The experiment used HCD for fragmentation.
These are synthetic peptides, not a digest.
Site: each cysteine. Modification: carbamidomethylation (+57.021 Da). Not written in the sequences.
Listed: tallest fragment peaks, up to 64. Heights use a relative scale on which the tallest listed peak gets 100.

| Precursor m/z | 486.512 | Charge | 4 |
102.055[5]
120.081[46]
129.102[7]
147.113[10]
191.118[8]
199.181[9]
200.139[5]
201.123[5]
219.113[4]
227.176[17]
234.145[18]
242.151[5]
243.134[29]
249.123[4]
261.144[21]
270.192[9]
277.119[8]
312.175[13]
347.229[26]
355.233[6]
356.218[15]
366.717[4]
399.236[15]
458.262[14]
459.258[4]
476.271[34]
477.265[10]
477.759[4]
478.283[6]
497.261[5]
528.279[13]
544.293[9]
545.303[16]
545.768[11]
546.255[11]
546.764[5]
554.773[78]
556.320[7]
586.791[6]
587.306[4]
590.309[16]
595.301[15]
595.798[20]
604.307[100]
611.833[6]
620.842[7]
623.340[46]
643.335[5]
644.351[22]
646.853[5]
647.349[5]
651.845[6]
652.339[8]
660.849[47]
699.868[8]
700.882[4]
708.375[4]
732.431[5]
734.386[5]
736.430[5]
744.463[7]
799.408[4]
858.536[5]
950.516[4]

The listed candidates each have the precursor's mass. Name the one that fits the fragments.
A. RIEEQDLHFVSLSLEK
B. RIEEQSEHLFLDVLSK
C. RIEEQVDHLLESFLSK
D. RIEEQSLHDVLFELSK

RIEEQSLHDVLFELSK, labeled D.

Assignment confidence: 99%
Fragment annotation:
102.06  immonium E
120.08  immonium F
129.10  y1-H2O
147.11  y1
191.12  b3-H2O^2+
201.12  internal-SL
234.15  y2
243.13  internal-IE
249.12  internal-FE-CO
270.19  b2
277.12  internal-FE
312.18  y5^2+
347.23  y3
399.24  b3
458.26  y4-H2O
476.27  y4
497.26  b8^2+
528.28  b4
544.29  y9^2+
545.77  b9-H2O^2+
546.26  b9-NH3^2+
554.77  b9^2+
595.30  b10-H2O^2+
595.80  b10-NH3^2+
604.31  b10^2+
623.34  y5
644.35  y11^2+
651.85  b11-H2O^2+
652.34  b11-NH3^2+
660.85  b11^2+
699.87  y12-NH3^2+
708.38  y12^2+
734.39  b12^2+
736.43  y6
950.52  y8